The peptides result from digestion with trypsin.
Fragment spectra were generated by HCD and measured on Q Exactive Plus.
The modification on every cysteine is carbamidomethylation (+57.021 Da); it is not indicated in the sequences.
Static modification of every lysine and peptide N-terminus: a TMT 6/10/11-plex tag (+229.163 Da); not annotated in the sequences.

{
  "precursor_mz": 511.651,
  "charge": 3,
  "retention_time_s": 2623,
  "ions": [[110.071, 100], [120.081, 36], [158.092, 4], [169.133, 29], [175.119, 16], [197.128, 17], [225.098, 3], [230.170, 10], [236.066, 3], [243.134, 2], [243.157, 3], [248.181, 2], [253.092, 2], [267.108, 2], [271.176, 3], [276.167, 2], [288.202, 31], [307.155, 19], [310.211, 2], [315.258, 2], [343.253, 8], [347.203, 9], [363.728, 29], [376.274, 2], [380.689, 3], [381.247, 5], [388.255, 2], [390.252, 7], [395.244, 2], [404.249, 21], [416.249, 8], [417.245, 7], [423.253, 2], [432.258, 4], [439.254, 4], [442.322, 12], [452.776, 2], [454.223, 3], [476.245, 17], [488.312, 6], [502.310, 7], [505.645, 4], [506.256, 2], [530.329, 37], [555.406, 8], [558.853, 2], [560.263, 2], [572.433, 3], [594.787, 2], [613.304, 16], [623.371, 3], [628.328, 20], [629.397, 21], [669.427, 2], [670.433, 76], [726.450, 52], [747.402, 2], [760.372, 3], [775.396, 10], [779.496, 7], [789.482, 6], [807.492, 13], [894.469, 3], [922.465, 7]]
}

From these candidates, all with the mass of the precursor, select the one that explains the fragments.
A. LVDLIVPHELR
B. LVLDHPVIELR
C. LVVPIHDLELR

B, LVLDHPVIELR. Matches (b and y ions) = 9 for A, 18 for B and 9 for C.

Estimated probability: 99%
Matched peaks: 110.071 H immonium | 670.433 b4 | 726.450 y6 | 530.329 y4 | 288.202 y2 | 169.133 PV-CO internal | 363.728 y6²⁺ | 404.249 b5²⁺ | 629.397 y5 | 197.128 PV internal | 175.119 y1 | 807.492 b5 | 442.322 b2 | 230.170 intact tag | 555.406 b3 | 343.253 b1 | 779.496 a5 | 417.245 y3 | 502.310 b7²⁺ | 789.482 b5-H2O | 158.092 y1-NH3 | 439.254 PVIE internal | 505.645 prec-H2O³⁺ | 432.258 y7²⁺ | 623.371 b9²⁺ | 271.176 y2-NH3 | 225.098 DH-CO internal | 423.253 y7-H2O²⁺ | 310.211 PVI internal | 315.258 a1 | 452.776 b6²⁺ | 395.244 b5-H2O²⁺ | 558.853 b8²⁺ | 243.134 IE internal | 253.092 DH internal
Further peaks fit a co-eluting peptide: WPDFFHEATR/3 at m/z 512.26, with 276.167 y2 | 347.203 y3 | 476.245 y4 | 613.304 y5 | 628.328 b3 | 760.372 y6 | 775.396 b4 | 922.465 b5